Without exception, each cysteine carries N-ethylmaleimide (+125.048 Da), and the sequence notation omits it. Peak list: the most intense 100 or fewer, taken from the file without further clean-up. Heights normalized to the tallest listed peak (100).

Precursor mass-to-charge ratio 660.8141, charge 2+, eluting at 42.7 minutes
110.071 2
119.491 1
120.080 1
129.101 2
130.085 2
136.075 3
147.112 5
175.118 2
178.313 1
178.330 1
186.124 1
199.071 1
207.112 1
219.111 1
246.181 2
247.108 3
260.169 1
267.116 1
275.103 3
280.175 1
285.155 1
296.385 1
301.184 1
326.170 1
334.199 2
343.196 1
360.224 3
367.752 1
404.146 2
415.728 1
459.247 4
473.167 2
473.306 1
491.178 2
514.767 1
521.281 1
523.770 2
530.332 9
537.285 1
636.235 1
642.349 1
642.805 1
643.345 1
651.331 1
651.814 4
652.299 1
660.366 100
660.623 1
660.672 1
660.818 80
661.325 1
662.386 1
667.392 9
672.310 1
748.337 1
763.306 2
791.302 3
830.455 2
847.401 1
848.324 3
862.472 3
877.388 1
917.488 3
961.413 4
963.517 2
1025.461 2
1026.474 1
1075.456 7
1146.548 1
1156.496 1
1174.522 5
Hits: {"[Gln->pyro-Glu]-QYESYHGINVK": 0.99}
Modified residues: cyclisation to pyroglutamate on the N-terminus | Error: -0.7 ppm | Share of listed intensity explained: 57% | Cleavages seen: 9 of 10 | Observed mass: 1319.614 Da | Order not shown by the fragments: Q1-Y2
Assignments: 147.112 (y1) | 246.181 (y2) | 360.224 (y3) | 473.306 (y4) | 530.332 (y5) | 667.392 (y6) | 334.199 (y6(2+)) | 830.455 (y7) | 415.728 (y7(2+)) | 917.488 (y8) | 459.247 (y8(2+)) | 523.770 (y9(2+)) | 275.103 (b2) | 404.146 (b3) | 491.178 (b4) | 791.302 (b6) | 848.324 (b7) | 961.413 (b8) | 1075.456 (b9) | 1174.522 (b10) | 129.101 (y1-18) | 130.085 (y1-17) | 343.196 (y3-17) | 514.767 (y9-18(2+)) | 473.167 (b4-18) | 636.235 (b5-18) | 1156.496 (b10-18) | 247.108 (a2) | 763.306 (a6) | 651.814 (precursor-18(2+)) | 652.299 (precursor-17(2+)) | 660.818 (precursor(2+)) | 285.155 (internal GIN) | 110.071 (immonium H) | 136.075 (immonium Y) | 661.325 (precursor(2+) iso1)

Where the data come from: The study's record names Yarrowia lipolytica and Rhodotorula toruloides. The sample: strain: IFO0880; material: cells; method: label-free data-dependent acquisition, Orbitrap Fusion Lumos. The protein sample was treated with trypsin for digestion. Fragmentation type: HCD.